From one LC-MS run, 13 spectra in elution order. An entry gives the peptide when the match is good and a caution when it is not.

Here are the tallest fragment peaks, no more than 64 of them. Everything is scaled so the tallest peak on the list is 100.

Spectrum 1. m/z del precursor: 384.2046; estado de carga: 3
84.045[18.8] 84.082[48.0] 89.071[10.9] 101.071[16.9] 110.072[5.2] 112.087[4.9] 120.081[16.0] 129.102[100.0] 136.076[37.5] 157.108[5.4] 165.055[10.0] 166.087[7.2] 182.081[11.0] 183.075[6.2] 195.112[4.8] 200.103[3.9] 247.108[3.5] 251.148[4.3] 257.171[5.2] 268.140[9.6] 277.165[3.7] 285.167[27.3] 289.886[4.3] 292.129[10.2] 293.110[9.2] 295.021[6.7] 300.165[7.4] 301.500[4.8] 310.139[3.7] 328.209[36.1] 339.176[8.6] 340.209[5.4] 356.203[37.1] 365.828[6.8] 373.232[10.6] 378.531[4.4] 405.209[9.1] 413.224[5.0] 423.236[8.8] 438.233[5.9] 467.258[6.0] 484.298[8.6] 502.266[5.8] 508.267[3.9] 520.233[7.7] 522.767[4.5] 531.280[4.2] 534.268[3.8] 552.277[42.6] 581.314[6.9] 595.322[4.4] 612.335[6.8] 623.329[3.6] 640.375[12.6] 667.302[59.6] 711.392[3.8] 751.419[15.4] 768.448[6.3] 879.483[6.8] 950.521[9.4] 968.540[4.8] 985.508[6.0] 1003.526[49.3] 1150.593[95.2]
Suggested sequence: RQAKDERTF (prob. 99%)
Modifications: none
Mass error: +2.5 ppm
Cleavages seen: 6 of 8
Neutral mass: 1149.592 Da
Annotation:
84.045,imm E-H2O
84.082,imm K-NH3
101.071,imm Q
112.087,imm R-NH3
120.081,imm F
166.087,y1
257.171,a2
268.140,b2-NH3
285.167,b2
300.165,b5^2+
328.209,a3
339.176,b3-NH3
356.203,b3
378.531,precursor-NH3^3+
423.236,y3
484.298,b4
534.268,y4-H2O
552.277,y4
581.314,b5-H2O
667.302,y5
985.508,b8
1150.593,precursor

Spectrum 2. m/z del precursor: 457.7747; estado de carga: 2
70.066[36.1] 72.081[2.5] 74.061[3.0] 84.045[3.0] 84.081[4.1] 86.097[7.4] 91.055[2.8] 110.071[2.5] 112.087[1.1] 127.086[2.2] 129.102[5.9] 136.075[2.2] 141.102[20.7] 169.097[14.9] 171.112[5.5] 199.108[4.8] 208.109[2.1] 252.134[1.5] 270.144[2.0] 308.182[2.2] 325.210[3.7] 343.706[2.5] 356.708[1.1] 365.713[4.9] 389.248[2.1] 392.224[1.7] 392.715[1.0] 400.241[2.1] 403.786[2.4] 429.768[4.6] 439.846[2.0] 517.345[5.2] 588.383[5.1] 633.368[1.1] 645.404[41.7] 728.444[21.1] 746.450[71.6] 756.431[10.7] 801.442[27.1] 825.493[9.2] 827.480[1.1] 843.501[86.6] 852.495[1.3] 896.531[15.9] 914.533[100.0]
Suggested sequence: APTGAKRTL (prob. 99%)
Modifications: none
Mass error: +0.4 ppm
Cleavages seen: 7 of 8
Neutral mass: 913.535 Da
Annotation:
70.066,imm P
74.061,imm T
84.081,imm K-NH3
86.097,imm L/I
112.087,imm R-NH3
141.102,a2
169.097,b2
171.112,PT-CO internal
199.108,PT internal
252.134,b3-H2O
270.144,b3
389.248,y3
392.224,b8^2+
517.345,y4
588.383,y5
645.404,y6
728.444,y7-H2O
746.450,y7
825.493,y8-H2O
843.501,y8

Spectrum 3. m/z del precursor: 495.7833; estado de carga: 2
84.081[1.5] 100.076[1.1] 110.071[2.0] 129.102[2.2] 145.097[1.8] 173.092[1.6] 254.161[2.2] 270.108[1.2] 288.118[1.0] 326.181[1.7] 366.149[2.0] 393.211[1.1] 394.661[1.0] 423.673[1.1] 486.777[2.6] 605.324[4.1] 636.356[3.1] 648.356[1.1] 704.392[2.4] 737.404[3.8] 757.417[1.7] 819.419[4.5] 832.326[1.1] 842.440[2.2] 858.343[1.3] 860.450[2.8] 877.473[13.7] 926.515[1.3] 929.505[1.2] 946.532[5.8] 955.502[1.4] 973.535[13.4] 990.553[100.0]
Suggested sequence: PRTPGRHGL (prob. 90%)
Modifications: none
Mass error: +0.2 ppm
Cleavages seen: 3 of 8
Neutral mass: 989.552 Da
Annotation:
110.071,imm H
254.161,b2
326.181,y3
393.211,b7-NH3^2+
486.777,precursor-H2O^2+
636.356,y6
648.356,b6-NH3
737.404,y7
842.440,b8-NH3
990.553,precursor

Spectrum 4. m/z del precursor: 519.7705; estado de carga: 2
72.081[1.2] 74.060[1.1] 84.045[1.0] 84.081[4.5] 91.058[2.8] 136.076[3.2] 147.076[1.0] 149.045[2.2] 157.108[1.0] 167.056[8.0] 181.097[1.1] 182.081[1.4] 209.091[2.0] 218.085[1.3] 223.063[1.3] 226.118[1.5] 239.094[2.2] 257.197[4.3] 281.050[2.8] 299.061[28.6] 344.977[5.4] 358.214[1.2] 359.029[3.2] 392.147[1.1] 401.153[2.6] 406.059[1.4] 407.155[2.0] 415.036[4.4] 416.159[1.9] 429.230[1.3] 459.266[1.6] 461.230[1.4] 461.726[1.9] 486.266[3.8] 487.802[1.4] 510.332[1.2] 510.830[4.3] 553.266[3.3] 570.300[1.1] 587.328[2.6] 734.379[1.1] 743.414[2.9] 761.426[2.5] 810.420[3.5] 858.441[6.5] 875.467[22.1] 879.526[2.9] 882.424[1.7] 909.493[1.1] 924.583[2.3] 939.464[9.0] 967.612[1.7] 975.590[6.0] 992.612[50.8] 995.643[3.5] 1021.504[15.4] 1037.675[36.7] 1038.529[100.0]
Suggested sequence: RSIETRNY (prob. 85%)
Modifications: none
Mass error: +1.0 ppm
Cleavages seen: 4 of 7
Neutral mass: 1037.526 Da
Annotation:
74.060,imm T
84.045,imm E-H2O
136.076,imm Y
182.081,y1
429.230,b7^2+
486.266,b4
553.266,y4
743.414,b6
882.424,y7
1038.529,precursor

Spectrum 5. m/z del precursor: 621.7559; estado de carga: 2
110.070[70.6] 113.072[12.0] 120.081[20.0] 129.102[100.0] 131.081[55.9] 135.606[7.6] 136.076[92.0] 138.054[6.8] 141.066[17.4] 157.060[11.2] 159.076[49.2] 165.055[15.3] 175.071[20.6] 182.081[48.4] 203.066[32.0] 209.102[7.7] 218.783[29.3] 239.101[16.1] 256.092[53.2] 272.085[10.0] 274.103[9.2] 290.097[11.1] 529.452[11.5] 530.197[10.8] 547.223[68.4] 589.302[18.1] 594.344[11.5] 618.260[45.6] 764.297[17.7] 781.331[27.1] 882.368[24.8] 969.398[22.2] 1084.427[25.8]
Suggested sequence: ASDSTYAHGNGY (prob. 99%)
Modifications: none
Mass error: +1.9 ppm
Cleavages seen: 8 of 11
Neutral mass: 1241.497 Da
Annotation:
110.070,imm H
131.081,a2
136.076,imm Y
141.066,b2-H2O
159.076,b2
175.071,SD-CO internal
182.081,y1
203.066,SD internal
209.102,AH internal
239.101,y2
256.092,b3-H2O
272.085,SDS-H2O internal
274.103,b3
290.097,SDS internal
530.197,y5-NH3
547.223,y5
618.260,y6
764.297,y7-NH3
781.331,y7
882.368,y8
969.398,y9
1084.427,y10

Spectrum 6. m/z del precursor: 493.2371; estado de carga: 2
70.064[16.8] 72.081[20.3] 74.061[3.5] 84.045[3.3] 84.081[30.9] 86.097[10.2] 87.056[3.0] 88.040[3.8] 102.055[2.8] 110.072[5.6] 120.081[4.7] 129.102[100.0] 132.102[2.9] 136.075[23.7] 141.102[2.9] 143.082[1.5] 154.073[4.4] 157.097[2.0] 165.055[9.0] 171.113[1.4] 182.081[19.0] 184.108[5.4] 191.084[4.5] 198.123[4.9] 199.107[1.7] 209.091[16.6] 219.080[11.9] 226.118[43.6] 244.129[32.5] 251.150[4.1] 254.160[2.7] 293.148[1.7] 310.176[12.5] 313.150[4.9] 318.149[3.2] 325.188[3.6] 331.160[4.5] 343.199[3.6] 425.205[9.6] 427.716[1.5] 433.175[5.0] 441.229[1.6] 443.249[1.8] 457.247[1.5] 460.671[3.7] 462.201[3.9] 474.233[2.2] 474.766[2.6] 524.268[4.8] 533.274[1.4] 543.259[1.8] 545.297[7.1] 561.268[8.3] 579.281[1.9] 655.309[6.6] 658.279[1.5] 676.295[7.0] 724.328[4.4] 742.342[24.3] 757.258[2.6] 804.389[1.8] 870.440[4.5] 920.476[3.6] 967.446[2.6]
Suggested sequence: DKSMVDKY (prob. 99%)
Modifications: none
Mass error: +1.0 ppm
Cleavages seen: 7 of 7
Neutral mass: 984.460 Da
Annotation:
72.081,imm V
84.081,imm K-NH3
88.040,a1
136.075,imm Y
182.081,y1
191.084,SM-CO internal
219.080,SM internal
226.118,b2-H2O
244.129,b2
293.148,y2-NH3
310.176,y2
313.150,b3-H2O
318.149,SMV internal
331.160,b3
343.199,VDK internal
425.205,y3
433.175,SMVD internal
462.201,b4
474.233,MVDK internal
524.268,y4
533.274,a5
543.259,b5-H2O
561.268,b5
655.309,y5
658.279,b6-H2O
676.295,b6
724.328,y6-H2O
742.342,y6
804.389,b7
870.440,y7

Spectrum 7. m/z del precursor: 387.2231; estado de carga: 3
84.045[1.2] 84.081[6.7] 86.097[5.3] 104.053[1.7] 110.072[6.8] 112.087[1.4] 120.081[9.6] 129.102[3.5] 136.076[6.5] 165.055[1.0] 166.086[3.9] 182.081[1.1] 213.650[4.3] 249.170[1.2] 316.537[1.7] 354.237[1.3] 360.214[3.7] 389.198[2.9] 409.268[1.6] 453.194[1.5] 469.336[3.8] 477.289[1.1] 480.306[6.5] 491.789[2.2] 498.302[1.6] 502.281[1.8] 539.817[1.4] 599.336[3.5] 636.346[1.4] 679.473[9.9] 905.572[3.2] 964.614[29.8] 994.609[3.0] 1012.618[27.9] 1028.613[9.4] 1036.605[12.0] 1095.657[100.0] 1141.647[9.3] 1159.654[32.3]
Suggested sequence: RIRAPIMRM[+15.9949] (prob. 70%) / RIRAPIM[+15.9949]RM (prob. 15%)
Neutral mass: 1158.647 Da
Annotation (top candidate):
86.097,imm L/I
104.053,imm M
112.087,imm R-NH3
213.650,b3^2+
249.170,b4^2+
354.237,b6^2+
389.198,y3-CH4SO
409.268,b3-NH3
453.194,y3
480.306,b4-NH3
502.281,y8^2+
599.336,y5-CH4SO
994.609,b8
1159.654,precursor

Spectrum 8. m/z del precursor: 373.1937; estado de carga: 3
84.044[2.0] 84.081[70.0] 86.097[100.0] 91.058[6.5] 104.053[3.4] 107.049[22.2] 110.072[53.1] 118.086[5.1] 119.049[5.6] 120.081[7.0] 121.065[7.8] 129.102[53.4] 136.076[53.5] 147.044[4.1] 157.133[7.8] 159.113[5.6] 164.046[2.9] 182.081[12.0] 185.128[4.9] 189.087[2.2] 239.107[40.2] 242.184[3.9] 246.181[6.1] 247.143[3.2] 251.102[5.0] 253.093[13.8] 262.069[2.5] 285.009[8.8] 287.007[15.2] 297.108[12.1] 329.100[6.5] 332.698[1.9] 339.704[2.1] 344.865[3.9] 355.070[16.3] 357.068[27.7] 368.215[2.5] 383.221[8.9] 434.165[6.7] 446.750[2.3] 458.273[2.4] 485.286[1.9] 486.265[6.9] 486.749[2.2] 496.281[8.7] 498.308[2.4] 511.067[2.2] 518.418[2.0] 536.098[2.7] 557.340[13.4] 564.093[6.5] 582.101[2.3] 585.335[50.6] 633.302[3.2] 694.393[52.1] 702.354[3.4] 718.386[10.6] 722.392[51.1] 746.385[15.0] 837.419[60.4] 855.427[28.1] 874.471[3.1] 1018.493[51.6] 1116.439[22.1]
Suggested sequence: VSERIVHDY (prob. 95%)
Modifications: none
Mass error: +2.6 ppm
Cleavages seen: 5 of 8
Neutral mass: 1116.559 Da
Annotation:
84.044,imm E-H2O
86.097,imm L/I
110.072,imm H
136.076,imm Y
159.113,a2
182.081,y1
297.108,y2
434.165,y3
486.265,SERI internal
557.340,a5
585.335,b5
1018.493,y8

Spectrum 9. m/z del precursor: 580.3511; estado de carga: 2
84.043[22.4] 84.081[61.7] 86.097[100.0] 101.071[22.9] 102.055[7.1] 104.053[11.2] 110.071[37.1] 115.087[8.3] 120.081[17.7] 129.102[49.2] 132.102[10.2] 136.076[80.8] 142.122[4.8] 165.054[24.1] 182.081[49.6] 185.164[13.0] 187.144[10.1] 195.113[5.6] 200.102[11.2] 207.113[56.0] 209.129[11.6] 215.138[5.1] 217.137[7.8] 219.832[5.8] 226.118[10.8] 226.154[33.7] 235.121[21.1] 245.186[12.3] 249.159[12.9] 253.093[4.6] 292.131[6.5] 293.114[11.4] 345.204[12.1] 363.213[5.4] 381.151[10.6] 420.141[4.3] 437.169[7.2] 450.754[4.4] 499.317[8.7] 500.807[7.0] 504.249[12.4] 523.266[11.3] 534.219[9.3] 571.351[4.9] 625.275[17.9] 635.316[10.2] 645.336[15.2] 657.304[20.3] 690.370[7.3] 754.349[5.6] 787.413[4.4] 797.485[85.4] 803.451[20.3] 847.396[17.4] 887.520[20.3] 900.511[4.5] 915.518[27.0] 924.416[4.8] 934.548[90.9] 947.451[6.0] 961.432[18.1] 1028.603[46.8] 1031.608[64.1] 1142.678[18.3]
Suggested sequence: KPHPRGEILI (prob. 99%)
Modifications: none
Mass error: +0.3 ppm
Cleavages seen: 5 of 9
Neutral mass: 1158.688 Da
Annotation:
84.043,imm E-H2O
84.081,imm K-NH3
86.097,imm L/I
102.055,imm E
110.071,imm H
132.102,y1
209.129,b2-NH3
226.154,b2
235.121,PH internal
245.186,y2
345.204,b3-H2O
363.213,b3
571.351,precursor-H2O^2+
797.485,y7
887.520,a8
915.518,b8
934.548,y8
1028.603,b9
1031.608,y9

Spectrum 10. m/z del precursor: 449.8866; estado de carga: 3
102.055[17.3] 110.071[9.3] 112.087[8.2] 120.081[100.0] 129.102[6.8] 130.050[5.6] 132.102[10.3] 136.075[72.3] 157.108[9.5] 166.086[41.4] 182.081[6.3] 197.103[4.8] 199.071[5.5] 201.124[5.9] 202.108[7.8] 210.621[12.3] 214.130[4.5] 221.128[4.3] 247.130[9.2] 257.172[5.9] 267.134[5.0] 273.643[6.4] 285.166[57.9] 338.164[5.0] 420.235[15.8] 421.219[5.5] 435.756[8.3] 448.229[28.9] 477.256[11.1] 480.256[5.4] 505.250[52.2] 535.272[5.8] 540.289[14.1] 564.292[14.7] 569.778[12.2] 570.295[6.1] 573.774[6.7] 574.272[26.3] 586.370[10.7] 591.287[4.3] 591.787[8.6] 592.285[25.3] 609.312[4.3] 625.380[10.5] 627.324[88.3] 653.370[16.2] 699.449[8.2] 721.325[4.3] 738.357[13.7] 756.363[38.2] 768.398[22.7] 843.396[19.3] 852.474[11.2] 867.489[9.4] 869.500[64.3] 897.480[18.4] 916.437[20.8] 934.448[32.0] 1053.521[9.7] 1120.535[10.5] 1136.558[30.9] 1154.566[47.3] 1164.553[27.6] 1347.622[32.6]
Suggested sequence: RQYGSEGRFTF (prob. 99%)
Modifications: none
Mass error: +0.9 ppm
Cleavages seen: 8 of 10
Neutral mass: 1346.638 Da
Annotation:
102.055,imm E
112.087,imm R-NH3
120.081,imm F
136.075,imm Y
166.086,y1
214.130,GR internal
257.172,a2
267.134,y2
285.166,b2
420.235,a3
448.229,b3
477.256,a4
505.250,b4
564.292,a5
574.272,b5-H2O
591.787,b10^2+
592.285,b5
609.312,y5-H2O
627.324,y5
721.325,b6
738.357,y6-H2O
756.363,y6
843.396,y7
916.437,b8-H2O
934.448,b8
1164.553,b10-H2O

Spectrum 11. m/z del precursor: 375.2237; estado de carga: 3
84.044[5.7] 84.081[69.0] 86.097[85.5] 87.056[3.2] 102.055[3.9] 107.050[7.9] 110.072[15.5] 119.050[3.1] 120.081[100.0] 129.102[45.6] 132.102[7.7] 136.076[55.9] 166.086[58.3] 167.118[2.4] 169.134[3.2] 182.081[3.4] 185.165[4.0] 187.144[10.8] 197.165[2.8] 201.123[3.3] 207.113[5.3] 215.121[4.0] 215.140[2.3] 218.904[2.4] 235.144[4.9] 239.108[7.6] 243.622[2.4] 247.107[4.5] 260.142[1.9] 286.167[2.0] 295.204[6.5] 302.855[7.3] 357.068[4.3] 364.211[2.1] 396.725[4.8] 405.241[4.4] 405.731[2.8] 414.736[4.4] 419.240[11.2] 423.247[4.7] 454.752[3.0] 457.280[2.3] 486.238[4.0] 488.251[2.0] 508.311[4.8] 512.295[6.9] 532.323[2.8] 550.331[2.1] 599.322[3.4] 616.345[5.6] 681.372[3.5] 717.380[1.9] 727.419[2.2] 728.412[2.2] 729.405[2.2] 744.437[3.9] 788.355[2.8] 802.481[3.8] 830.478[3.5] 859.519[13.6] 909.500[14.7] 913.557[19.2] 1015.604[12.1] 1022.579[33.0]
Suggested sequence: KMKDIKTIF (prob. 99%)
Modifications: none
Mass error: +1.9 ppm
Cleavages seen: 5 of 8
Neutral mass: 1122.649 Da
Annotation:
84.081,imm K-NH3
86.097,imm L/I
120.081,imm F
166.086,y1
243.622,b4-NH3^2+
260.142,b2
364.211,b6-NH3^2+
414.736,b7-NH3^2+
423.247,b7^2+
486.238,b4-NH3
488.251,MKDI internal
508.311,y4
599.322,b5-NH3
616.345,b5
727.419,b6-NH3
744.437,b6

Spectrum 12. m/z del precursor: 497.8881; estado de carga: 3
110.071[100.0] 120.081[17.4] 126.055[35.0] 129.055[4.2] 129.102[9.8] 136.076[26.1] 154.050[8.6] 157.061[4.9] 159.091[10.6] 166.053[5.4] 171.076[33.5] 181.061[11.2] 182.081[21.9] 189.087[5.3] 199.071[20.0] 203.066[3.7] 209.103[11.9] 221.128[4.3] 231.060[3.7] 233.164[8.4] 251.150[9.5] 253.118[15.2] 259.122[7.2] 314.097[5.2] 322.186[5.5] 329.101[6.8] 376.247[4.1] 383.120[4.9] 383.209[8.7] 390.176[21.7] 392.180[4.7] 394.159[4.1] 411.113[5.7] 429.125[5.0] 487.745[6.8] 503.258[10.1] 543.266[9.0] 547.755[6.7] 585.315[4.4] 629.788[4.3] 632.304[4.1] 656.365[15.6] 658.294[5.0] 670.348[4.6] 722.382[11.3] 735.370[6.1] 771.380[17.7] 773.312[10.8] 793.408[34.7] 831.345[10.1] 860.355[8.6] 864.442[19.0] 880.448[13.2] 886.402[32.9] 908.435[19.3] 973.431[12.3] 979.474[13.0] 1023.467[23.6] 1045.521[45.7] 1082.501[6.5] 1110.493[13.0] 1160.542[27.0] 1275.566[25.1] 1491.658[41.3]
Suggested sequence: ESDDARWEIHAY (prob. 99%)
Modifications: none
Mass error: -0.1 ppm
Cleavages seen: 9 of 11
Neutral mass: 1490.642 Da
Annotation:
110.071,imm H
136.076,imm Y
159.091,imm W
182.081,y1
189.087,a2
199.071,b2-H2O
253.118,y2
314.097,b3-H2O
322.186,IHA internal
390.176,y3
429.125,b4-H2O
487.745,y7^2+
503.258,y4
543.266,ARWE internal
585.315,RWEI internal
632.304,y5
860.355,b7
1045.521,y8
1160.542,y9
1275.566,y10

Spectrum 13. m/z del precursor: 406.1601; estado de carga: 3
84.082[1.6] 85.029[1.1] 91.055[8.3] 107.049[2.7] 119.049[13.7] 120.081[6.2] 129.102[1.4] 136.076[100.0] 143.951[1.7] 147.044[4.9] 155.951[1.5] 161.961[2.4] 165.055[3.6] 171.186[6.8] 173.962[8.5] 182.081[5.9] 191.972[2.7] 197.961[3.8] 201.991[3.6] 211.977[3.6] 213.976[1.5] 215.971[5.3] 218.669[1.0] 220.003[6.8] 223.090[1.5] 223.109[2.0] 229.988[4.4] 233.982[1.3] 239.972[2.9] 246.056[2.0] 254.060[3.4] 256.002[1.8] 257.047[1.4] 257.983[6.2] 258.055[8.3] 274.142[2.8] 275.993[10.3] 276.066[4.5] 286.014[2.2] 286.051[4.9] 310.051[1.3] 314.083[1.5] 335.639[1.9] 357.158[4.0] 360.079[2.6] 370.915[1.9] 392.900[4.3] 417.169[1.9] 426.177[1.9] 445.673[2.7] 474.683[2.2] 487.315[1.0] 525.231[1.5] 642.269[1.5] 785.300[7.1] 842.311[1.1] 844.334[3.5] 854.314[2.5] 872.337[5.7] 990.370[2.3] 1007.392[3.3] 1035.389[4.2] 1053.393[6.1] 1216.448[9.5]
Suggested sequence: YYYDLDDSY (prob. 60%)
Neutral mass: 1215.458 Da
Annotation:
136.076,imm Y
182.081,y1
872.337,y7-H2O
1035.389,b8
1053.393,y8

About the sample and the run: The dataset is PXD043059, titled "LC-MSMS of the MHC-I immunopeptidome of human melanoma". Species of origin: Homo sapiens. Enzyme field: none; sample not digested. Acquired on orbitrap.